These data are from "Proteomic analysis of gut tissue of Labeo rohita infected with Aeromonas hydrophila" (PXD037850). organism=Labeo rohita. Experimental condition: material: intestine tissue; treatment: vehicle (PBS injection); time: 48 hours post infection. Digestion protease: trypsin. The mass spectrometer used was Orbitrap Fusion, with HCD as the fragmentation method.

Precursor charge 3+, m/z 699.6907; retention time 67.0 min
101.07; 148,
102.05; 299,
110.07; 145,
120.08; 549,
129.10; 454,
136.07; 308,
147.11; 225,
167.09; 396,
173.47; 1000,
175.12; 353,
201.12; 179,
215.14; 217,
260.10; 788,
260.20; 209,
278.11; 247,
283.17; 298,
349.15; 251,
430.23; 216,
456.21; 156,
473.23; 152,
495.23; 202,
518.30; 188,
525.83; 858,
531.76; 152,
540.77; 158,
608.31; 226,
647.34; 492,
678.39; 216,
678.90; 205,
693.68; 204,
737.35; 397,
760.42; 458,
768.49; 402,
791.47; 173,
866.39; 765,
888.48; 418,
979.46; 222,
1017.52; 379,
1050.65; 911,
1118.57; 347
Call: H[+57.0215]TQALEELTEQLEQSKR [possible, 50%]; or [+57.0215]-HTQALEELTEQLEQSKR [unlikely, 15%]
Too few site-determining ions to place the modification firmly.
Neutral mass: 2096.050 Da
Marked peaks under the best match:
866.39  b7
647.34  y5
760.42  y6
888.48  y7
737.35  b6
167.09  a1
1017.52  y8
175.12  y1
1118.57  y9
102.05  immonium E
608.31  b5
693.68  precursor-H2O(3+)
495.23  b4
518.30  y4
540.77  b9(2+)
473.23  internal-EQSK
531.76  b9-H2O(2+)
101.07  immonium Q
110.07  immonium H